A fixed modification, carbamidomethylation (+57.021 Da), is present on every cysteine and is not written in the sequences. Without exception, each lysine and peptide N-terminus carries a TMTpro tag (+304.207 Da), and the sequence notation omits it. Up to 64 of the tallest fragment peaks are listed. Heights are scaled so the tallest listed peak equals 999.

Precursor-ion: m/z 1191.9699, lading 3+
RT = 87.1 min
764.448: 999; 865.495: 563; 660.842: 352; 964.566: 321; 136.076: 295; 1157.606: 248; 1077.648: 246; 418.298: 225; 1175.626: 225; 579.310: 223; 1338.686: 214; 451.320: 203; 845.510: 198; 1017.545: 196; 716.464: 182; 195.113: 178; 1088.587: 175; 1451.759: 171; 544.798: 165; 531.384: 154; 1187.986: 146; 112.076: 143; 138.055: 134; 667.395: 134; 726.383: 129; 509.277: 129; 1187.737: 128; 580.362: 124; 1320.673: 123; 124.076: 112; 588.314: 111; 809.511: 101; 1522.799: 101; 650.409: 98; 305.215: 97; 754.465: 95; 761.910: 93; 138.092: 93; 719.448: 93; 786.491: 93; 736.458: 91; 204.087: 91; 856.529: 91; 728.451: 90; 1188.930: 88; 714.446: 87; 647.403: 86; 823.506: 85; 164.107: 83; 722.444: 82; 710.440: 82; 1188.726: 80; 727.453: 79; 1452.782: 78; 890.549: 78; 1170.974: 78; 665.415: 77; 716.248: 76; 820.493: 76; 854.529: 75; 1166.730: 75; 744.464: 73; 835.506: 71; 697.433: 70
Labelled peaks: {"136.076": "immonium Y", "305.215": "intact tag", "418.298": "b1", "451.320": "y1", "531.384": "b2", "580.362": "y2", "667.395": "y3", "716.464": "b4", "764.448": "y4", "845.510": "b5", "865.495": "y5", "964.566": "y6", "1017.545": "b7", "1077.648": "y7", "1088.587": "b8", "1157.606": "b9-H2O", "1175.626": "b9", "1320.673": "b10-H2O", "1338.686": "b10", "1451.759": "b11", "1522.799": "b12"}
Candidate peptides:
  ILGQEGDASYLASEISTWDGVIVTPSEK (confidence 99%)
Backbone bonds with an ion: 17 of 27 | Protein's organism: Homo sapiens

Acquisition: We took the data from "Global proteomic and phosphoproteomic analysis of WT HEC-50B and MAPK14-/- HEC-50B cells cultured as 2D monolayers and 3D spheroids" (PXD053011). Origin (species): Homo sapiens. Recorded for this sample: strain: HEC-50B; material: cells; time: 12 days culture; extract: phosphopeptides (Fe-NTA enrichment); mixed conditions: wild type and MAPK14 knockout, 2D monolayer and 3D spheroid; fraction: 1. Proteolysis was carried out with trypsin. Mass spectrometer: Orbitrap Exploris 480. Fragmentation method: HCD.